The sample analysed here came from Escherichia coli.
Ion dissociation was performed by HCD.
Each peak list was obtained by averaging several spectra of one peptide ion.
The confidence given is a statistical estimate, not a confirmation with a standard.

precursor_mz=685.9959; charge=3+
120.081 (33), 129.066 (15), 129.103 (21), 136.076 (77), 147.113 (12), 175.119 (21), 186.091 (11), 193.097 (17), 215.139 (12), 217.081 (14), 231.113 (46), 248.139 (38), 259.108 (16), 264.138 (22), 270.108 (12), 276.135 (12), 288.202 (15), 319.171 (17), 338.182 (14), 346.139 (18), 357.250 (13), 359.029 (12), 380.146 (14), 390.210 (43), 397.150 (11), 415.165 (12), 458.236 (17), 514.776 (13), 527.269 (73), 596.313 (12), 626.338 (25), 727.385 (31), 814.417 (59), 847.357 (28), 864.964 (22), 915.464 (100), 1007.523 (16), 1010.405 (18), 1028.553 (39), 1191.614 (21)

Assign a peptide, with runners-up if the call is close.
QFSSQASEYLTSTVHASGR
Estimated probability: 99%
Next best: none

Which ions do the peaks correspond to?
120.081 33 F immonium
129.066 15 ?
129.103 21 ?
136.076 77 Y immonium
147.113 12 ?
175.119 21 y1
186.091 11 ?
193.097 17 ?
215.139 12 internal-LT
217.081 14 internal-SE
231.113 46 ?
248.139 38 a2
259.108 16 b2-17
264.138 22 y5^2
270.108 12 ?
276.135 12 b2
288.202 15 ?
319.171 17 y3
338.182 14 internal-TVH
346.139 18 b3-17
357.250 13 ?
359.029 12 ?
380.146 14 internal-SEY
390.210 43 y4
397.150 11 ?
415.165 12 ?
458.236 17 y9^2
514.776 13 y10^2
527.269 73 y5
596.313 12 y11^2
626.338 25 y6
727.385 31 y7
814.417 59 y8
847.357 28 b8-18
864.964 22 ?
915.464 100 y9
1007.523 16 ?
1010.405 18 ?
1028.553 39 y10
1191.614 21 y11

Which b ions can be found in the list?
b2.